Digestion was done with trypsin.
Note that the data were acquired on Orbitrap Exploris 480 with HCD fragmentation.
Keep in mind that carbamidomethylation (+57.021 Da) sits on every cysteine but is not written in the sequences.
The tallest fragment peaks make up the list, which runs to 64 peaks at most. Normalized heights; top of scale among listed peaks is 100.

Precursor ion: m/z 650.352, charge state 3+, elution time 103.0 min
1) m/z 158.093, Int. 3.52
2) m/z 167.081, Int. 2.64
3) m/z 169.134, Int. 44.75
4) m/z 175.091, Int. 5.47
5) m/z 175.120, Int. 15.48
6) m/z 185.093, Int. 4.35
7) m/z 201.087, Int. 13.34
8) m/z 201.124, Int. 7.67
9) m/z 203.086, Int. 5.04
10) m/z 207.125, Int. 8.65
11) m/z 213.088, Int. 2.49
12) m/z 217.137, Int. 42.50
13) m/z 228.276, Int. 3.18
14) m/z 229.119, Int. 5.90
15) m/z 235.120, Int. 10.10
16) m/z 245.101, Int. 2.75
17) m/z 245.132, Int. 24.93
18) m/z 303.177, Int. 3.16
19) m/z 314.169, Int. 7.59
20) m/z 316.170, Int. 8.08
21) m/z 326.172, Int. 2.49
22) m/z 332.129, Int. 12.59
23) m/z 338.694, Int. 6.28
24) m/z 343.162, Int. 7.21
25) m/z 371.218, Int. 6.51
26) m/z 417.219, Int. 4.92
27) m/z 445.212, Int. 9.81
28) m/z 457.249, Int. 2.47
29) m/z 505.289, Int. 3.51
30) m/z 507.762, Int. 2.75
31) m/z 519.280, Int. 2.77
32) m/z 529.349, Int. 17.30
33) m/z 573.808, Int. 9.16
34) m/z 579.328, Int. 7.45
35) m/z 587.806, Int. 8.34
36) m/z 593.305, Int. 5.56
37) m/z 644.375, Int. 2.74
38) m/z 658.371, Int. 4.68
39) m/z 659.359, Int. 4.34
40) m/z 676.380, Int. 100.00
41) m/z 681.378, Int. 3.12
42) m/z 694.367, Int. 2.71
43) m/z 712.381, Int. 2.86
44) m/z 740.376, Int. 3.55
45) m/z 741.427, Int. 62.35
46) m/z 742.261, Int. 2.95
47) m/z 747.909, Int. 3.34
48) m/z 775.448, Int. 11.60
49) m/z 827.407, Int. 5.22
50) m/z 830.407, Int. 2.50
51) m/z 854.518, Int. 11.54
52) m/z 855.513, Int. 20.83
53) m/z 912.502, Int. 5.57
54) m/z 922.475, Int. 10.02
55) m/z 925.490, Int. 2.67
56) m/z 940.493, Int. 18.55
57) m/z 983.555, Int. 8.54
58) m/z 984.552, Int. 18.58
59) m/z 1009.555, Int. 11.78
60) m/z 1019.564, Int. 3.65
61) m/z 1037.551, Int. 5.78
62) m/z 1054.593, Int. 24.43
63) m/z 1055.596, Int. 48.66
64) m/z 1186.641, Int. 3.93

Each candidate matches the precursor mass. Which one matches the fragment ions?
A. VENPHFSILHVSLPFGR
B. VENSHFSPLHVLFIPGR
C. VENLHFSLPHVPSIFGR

C. b and y ions that find a matching peak: 11 for A, 4 for B and 18 for C.

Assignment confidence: 99%
What each peak is:
158.093: y1-NH3
175.120: y1
201.124: a2
229.119: b2
338.694: y6(2+)
343.162: b3
505.289: y9(2+)
519.280: b9(2+)
579.328: y5
587.806: b10(2+)
593.305: b5
658.371: y6-H2O
659.359: y6-NH3
676.380: y6
712.381: a6
740.376: b6
775.448: y7
827.407: b7
912.502: y8
922.475: b8-H2O
925.490: y16(2+)
940.493: b8
1009.555: y9
1037.551: b9